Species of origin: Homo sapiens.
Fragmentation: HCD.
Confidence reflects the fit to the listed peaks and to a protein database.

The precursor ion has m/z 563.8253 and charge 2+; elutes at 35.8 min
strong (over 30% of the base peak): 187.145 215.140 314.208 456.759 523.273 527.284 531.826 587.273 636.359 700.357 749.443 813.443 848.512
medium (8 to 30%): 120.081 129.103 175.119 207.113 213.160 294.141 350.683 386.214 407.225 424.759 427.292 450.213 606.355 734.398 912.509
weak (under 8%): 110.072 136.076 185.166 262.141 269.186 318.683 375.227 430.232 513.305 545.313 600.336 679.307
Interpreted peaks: 110.072 (imm. H), 175.119 (y1), 185.166 (int LV-CO), 187.145 (a2), 213.160 (int LV), 215.140 (b2), 262.141 (y4-CH4SO++), 294.141 (y4++), 314.208 (b3), 318.683 (y5-CH4SO++), 350.683 (y5++), 375.227 (y6-CH4SO++), 386.214 (y3-CH4SO), 407.225 (y6++), 424.759 (y7-CH4SO++), 427.292 (b4), 450.213 (y3), 456.759 (y7++), 513.305 (y8++), 523.273 (y4-CH4SO), 531.826 (prec-CH4SO++), 587.273 (y4), 636.359 (y5-CH4SO), 700.357 (y5), 749.443 (y6-CH4SO), 813.443 (y6), 848.512 (y7-CH4SO), 912.509 (y7)
Top hit: TLVLLHQM[+15.9949]R (very high)
Calculated mass: 1125.6328 Da
Explained intensity: 86%
Cleavages seen: 7 of 8
Source protein: Interferon omega-1 (IFNW1, P05000)
Location: 37-45
Protein's organism: Homo sapiens
Measured neutral mass: 1125.636 Da
Residues whose order the peaks leave open: Q7-M8